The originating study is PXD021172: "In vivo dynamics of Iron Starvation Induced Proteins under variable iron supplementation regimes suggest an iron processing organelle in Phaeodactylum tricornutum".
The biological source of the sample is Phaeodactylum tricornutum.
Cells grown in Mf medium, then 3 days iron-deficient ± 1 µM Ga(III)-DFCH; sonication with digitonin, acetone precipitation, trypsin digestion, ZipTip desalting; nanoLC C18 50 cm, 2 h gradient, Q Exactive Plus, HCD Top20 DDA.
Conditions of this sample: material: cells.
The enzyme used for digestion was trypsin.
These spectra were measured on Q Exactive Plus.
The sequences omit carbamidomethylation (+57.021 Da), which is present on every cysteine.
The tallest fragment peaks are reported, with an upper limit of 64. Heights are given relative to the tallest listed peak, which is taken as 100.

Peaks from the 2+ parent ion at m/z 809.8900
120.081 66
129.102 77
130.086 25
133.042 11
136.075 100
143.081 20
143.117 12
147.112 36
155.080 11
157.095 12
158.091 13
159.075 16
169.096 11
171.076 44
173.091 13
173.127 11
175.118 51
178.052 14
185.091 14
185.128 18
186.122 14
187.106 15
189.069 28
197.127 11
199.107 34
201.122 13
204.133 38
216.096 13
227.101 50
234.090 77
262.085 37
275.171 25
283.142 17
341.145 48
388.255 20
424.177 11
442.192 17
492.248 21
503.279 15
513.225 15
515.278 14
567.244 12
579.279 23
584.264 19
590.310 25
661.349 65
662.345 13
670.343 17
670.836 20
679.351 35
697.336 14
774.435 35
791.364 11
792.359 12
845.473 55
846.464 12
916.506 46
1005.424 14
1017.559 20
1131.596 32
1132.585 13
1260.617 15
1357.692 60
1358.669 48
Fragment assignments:
* 147.11 = y1 +K
* 204.13 = y2 +G
* 275.17 = y3 +A
* 388.26 = y4 +L
* 503.28 = y5 +D
* 590.31 = y6 +S
* 661.35 = y7 +A
* 774.44 = y8 +I
* 845.47 = y9 +A
* 916.51 = y10 +A
* 1017.56 = y11 +T
* 1131.60 = y12 +N
* 1357.69 = y14 +PE
* 679.35 = y14++
* 262.09 = b2 +CT
* 129.10 = y1-H2O
* 130.09 = y1-NH3
* 186.12 = y2-H2O
* 187.11 = y2-NH3
* 670.34 = y14-H2O++
* 670.84 = y14-NH3++
* 133.04 = a1
* 234.09 = a2
* 143.08 = internal AA
* 155.08 = internal TA-H2O
* 159.08 = internal AS
* 173.09 = internal TA
* 185.13 = internal AI
* 199.11 = internal TP
* 216.10 = internal NT
* 227.10 = internal PE
* 341.15 = internal PEN
* 442.19 = internal TPEN
* 513.23 = internal PENTA
* 584.26 = internal PENTAA
Top candidate: CTPENTAAIASDLAGK [secure]
Molecular formula: C66H111N19O26S | Calculated monoisotopic mass: 1617.7668 Da | Cleavages seen: 13 of 15 | Protein: prephenate dehydratase (PHATRDRAFT_3267, B7G3D2) | Protein positions: 146-161 | Organism: Phaeodactylum tricornutum | Neutral mass: 1617.765 Da